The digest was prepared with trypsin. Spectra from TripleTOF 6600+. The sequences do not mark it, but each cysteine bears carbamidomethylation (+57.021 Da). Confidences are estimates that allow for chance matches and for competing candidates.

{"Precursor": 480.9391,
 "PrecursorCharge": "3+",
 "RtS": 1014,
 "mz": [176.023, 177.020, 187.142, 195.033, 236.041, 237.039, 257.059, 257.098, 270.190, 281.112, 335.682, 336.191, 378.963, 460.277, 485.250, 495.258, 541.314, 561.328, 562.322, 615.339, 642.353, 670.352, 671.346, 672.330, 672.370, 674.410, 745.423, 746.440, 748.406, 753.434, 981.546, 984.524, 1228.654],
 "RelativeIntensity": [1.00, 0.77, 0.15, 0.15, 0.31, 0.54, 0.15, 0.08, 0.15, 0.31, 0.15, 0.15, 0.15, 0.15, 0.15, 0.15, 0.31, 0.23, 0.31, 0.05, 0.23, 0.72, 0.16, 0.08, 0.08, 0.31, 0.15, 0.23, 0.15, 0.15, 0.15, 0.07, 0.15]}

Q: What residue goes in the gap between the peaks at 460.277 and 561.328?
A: Spacing 101.051 -> threonine (T), residue mass 101.048.

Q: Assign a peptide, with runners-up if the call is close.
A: RIVGDEPLTLAEK
Estimated probability: 0.99
Alternative assignments: none found

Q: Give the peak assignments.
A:
- y4, 460.277
- y5, 561.328
- y6, 674.410
- b2, 270.190
- b5, 541.314
- b6, 670.352
- b6²⁺, 335.682
- b9, 981.546